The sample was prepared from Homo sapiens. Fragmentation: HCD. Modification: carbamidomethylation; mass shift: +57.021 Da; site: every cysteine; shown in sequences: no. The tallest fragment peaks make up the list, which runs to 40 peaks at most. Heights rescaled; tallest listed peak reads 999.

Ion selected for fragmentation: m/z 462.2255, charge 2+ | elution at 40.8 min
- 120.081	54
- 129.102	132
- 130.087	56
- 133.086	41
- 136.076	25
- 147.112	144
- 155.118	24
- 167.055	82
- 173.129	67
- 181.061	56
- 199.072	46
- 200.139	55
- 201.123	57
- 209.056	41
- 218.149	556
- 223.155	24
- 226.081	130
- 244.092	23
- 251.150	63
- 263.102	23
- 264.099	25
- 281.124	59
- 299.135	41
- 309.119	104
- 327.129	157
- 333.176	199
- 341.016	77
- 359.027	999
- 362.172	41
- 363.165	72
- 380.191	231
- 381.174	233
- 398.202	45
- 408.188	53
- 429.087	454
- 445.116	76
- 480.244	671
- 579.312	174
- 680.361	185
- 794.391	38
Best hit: Q(deam)NTVFDAK
Confidence in the match: 0.90
Lower-ranked matches: QN(deam)TVFDAK - 0.10
Localization is not certain.
PTMs: deamidation on Q1 | Precursor error: -3.4 ppm | Share of listed intensity explained: 47% | Precursor neutral mass: 922.436 Da
Fragment matches for the first candidate:
- Imm-F, 120.081
- y1-H2O, 129.102
- y1-NH3, 130.087
- y1, 147.112
- y2-H2O, 200.139
- y2-NH3, 201.123
- y2, 218.149
- b2-H2O, 226.081
- b2, 244.092
- FD internal, 263.102
- b3-H2O, 327.129
- y3, 333.176
- VFD internal, 362.172
- y4, 480.244
- y5, 579.312
- y6, 680.361